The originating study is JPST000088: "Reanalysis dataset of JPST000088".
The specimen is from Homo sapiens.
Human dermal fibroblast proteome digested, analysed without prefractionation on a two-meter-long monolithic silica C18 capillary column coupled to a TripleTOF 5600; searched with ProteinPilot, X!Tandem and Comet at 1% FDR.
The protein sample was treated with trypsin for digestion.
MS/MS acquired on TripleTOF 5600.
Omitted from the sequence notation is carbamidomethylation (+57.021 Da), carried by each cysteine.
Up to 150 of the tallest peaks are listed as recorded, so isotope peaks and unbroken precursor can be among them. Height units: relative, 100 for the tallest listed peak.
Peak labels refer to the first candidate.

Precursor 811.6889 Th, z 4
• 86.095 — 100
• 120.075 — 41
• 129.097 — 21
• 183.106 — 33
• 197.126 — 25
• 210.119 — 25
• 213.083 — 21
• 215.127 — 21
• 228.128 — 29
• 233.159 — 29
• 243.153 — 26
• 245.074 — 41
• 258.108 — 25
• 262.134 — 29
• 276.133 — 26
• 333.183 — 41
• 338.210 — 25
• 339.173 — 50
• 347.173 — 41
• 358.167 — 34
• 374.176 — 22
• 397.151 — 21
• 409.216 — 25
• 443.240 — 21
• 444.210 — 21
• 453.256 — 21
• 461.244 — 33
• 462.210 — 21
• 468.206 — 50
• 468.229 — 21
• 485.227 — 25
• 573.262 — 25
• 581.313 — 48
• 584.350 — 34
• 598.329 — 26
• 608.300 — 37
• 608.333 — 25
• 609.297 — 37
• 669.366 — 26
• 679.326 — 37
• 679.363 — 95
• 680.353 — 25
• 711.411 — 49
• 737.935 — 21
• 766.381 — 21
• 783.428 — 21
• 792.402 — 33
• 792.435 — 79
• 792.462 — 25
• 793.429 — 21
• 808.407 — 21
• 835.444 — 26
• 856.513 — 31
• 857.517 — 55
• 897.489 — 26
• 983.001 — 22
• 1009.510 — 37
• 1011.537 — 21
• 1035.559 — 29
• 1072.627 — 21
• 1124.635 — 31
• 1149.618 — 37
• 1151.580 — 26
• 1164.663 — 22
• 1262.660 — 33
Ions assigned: 333.183 (y3 +ADK), 461.244 (y4 +Q), 608.300 (y5 +F), 792.435 (y7 +IA), 453.256 (y8²⁺ +I), 1262.660 (y11 +LDE), 485.227 (b4), 598.329 (b5 +L), 711.411 (b6 +I), 444.210 (y4-NH3), 339.173 (b3-NH3), 468.206 (b4-NH3), 737.935 (b13-H2O²⁺), 983.001 (b17-NH3²⁺), 347.173 (internal-AFQ), 358.167 (internal-LDE), 86.095 (L/I immonium)
Candidate peptides:
1. QVQELIINKDPTLLDNFLDEIIAFQADK, 90%
Mods: none
Chemical formula: C147H235N35O47
Theoretical neutral mass: 3242.7075 Da
Intensity explained: 33%
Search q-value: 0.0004
From protein: Symplekin (SYMPK, Q92797)
Location: 57-84
Organism: Homo sapiens
Precursor neutral mass: 3242.726 Da